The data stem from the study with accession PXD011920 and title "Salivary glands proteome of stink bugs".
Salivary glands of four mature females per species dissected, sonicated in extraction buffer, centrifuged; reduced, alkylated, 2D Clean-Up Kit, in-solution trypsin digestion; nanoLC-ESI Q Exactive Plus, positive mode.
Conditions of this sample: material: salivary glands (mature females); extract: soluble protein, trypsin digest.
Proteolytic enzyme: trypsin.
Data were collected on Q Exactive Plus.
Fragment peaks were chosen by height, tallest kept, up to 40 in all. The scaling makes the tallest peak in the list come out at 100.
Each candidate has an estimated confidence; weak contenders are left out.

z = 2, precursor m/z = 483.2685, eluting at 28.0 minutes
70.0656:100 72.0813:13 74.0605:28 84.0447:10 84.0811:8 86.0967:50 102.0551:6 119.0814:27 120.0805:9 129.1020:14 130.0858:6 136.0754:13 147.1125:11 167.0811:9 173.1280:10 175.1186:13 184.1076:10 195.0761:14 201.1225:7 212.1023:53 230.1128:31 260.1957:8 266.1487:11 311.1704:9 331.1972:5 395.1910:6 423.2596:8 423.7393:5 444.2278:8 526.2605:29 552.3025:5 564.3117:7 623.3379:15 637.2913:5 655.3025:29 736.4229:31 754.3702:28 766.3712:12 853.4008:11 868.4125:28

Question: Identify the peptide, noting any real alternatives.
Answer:
* TQLAEYLK: secure, 99%

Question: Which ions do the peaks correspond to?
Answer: 74.0605 = a1, 84.0447 = E-H2O immonium, 84.0811 = K-NH3 immonium, 86.0967 = L/I immonium, 102.0551 = E immonium, 129.1020 = y1-H2O, 130.0858 = y1-NH3, 136.0754 = Y immonium, 147.1125 = y1, 212.1023 = b2-H2O, 230.1128 = b2, 260.1957 = y2, 423.2596 = y3, 423.7393 = y7-H2O^2, 552.3025 = y4, 623.3379 = y5, 736.4229 = y6